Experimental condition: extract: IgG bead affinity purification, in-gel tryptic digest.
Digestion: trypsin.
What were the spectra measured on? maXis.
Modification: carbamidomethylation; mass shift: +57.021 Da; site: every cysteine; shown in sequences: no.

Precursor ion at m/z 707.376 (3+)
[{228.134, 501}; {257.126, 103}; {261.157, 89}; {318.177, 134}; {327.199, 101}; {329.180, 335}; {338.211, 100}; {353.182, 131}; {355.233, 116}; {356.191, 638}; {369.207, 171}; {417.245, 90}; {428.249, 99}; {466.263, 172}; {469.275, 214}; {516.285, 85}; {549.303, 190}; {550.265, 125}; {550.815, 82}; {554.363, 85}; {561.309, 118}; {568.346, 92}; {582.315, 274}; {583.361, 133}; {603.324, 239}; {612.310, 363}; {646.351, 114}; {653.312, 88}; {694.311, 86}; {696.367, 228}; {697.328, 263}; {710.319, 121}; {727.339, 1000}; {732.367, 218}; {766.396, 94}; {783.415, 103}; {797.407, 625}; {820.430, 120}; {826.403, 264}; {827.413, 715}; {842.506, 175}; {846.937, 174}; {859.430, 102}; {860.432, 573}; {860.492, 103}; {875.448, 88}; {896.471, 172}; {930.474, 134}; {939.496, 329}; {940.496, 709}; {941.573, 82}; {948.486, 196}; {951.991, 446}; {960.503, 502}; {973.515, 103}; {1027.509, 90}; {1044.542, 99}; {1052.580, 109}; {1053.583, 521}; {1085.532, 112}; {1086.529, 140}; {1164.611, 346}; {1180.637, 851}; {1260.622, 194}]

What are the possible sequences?
TVQVVPHVTDAIQEWIER - almost certain

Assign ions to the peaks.
797.407 (y(13)++), 860.432 (y(6)+), 960.503 (y(16)++), 951.991 (y(16)-NH3++), 329.180 (b(3)+), 603.324 (y(4)+), 732.367 (y(5)+), 1260.622 (y(10)+), 846.937 (y(14)++), 896.471 (y(15)++), 550.265 (PHVTD internal), 973.515 (y(7)+), 860.492 (b(8)+), 327.199 (VQV internal), 1044.542 (y(8)+), 428.249 (b(4)+), 417.245 (y(3)+), 1027.509 (y(8)-NH3+)

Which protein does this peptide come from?
CTP synthase (C24_LOCUS12424, A0A5S9XBQ0), residues 123 to 140 (other genes whose proteins hold it: 2).

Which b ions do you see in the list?
b3, b4 and b8.

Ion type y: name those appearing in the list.
y3, y4, y5, y6, y7, y8, y10, y13, y14, y15 and y16.

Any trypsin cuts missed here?
There are none.